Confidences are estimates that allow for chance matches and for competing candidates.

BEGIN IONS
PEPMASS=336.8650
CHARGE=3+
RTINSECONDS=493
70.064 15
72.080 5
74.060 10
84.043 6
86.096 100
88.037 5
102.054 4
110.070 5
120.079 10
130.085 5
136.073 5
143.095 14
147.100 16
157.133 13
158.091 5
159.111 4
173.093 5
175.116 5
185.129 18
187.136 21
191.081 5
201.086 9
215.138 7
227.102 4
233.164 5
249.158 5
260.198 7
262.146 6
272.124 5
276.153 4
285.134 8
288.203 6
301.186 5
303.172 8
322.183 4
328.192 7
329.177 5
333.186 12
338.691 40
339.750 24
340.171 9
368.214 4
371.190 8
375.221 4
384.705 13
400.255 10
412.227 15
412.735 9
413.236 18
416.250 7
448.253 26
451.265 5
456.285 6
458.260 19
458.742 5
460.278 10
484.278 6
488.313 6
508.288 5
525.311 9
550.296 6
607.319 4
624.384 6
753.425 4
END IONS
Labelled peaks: 86.096: immonium L/I; 448.253: y9²⁺; 185.129: b2; 413.236: internal-AEVI; 412.227: y4; 157.133: a2; 74.060: y1²⁺; 525.311: y5; 412.735: y8²⁺; 371.190: internal-AAEV; 456.285: a5; 84.043: immonium E-H2O; 484.278: b5; 624.384: y6; 110.070: immonium H; 130.085: y1-NH3; 272.124: internal-AAE; 72.080: immonium V; 508.288: y5-NH3; 368.214: y7-H2O²⁺; 753.425: y7; 102.054: immonium E
Best hit: IAAEVIAGHK (99%)
PTMs: none; Chemical formula: C45H77N13O13; Calculated monoisotopic mass: 1007.5764 Da; Bond coverage: 7 of 9; Source protein: Dihydrolipoyl dehydrogenase (pdhD, G4SWZ1); Neutral mass: 1007.573 Da; Order taken from the database: A7-H9

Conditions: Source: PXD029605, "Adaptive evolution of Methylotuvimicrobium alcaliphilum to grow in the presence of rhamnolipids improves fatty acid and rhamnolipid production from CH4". Species sampled: Methylotuvimicrobium alcaliphilum 20Z. Batch cultures in 10 ml Pi medium (3% NaCl) under methane:air at 30°C; cells harvested at 24 and 48 h, stored at −80°C; whole-proteome digestion and LC-MS/MS per published protocol; label-free NSAF quantification. Experimental condition: material: cells; medium: Pi medium with methane. For digestion, trypsin was used. The data come from 6550 iFunnel Q-TOF LC/MS.